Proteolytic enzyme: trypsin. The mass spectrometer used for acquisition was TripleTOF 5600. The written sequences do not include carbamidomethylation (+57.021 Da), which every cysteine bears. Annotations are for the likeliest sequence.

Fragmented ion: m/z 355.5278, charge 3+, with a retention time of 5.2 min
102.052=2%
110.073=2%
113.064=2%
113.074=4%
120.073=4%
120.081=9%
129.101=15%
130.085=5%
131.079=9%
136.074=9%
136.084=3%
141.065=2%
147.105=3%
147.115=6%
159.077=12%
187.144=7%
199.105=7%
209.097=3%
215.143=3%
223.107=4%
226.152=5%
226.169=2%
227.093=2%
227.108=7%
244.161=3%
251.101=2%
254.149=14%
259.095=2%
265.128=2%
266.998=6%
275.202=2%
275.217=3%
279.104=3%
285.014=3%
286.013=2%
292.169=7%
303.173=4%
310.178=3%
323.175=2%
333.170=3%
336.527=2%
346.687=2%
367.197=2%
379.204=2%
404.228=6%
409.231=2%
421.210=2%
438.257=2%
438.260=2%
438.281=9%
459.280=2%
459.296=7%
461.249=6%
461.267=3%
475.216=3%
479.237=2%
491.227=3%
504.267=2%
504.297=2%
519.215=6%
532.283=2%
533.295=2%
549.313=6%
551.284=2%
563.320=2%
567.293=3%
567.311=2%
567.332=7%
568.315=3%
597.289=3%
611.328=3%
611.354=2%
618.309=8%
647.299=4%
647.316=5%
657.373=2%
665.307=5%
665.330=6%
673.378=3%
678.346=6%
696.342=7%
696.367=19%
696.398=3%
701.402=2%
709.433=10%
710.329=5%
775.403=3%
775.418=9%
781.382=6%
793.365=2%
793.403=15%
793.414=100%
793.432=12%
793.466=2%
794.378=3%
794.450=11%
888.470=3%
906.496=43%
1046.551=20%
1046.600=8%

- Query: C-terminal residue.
  Lysine, written K.

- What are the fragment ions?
  y1-17 at 130.085, a2 at 131.079, Imm-Y at 136.074, b2-18 at 141.065, y1 at 147.115, b2 at 159.077, b3-18 at 254.149, internal EE at 259.095, y2 at 275.202, internal YK at 292.169, internal EYK at 421.210, y8(2+) at 504.267, y4-18 at 549.313, y4 at 567.311, y5-18 at 678.346, y5 at 696.367, y6-18 at 775.403, y6 at 793.414, y7-18 at 888.470, y7 at 906.496

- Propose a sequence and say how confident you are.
  GTIPEEYKK
Confidence in the match: 0.99
Alternatives: none in contention

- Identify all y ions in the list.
  y1, y2, y4, y5, y6, y7 and y8.

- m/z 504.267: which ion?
  The peak at m/z 504.267 is assigned to y8(2+), which represents the last 8 residues (TIPEEYKK), charge 2+.